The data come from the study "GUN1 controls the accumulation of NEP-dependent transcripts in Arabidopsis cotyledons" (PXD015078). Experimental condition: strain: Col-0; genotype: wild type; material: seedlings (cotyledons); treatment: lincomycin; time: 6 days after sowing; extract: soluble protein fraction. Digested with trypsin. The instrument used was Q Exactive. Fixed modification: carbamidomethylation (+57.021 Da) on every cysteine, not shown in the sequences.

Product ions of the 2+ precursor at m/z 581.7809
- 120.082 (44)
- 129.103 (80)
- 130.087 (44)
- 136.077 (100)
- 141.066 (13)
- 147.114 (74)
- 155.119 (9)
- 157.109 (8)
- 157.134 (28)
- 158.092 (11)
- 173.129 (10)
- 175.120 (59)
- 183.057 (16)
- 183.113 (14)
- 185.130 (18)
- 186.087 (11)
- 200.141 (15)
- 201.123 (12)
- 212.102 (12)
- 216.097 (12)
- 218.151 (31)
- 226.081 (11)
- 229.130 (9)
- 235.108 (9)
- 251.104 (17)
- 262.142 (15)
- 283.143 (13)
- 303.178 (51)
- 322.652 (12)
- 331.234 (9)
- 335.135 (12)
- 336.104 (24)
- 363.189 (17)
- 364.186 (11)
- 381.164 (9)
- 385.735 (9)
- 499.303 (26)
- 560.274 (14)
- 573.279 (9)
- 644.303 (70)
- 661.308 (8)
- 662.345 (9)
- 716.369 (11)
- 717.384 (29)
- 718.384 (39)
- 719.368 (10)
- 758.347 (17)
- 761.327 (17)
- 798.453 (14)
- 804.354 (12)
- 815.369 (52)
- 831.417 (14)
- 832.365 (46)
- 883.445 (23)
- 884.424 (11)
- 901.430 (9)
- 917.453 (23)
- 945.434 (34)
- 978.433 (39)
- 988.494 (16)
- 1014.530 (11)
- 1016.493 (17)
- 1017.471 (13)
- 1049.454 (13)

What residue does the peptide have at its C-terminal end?
The residue is arginine (R).

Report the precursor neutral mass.
First m/z − 1.00728, then × 2: 1161.547 Da.

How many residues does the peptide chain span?
10 residues long.

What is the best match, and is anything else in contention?
LAYGNPEDQR (secure)

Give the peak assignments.
136.077: imm Y, 644.303: y5, 175.120: y1, 815.369: y7, 303.178: y2, 978.433: y8, 157.134: a2, 185.130: b2, 758.347: y6, 335.135: int(YGN), 322.652: y5++, 158.092: y1-NH3, 157.109: y1-H2O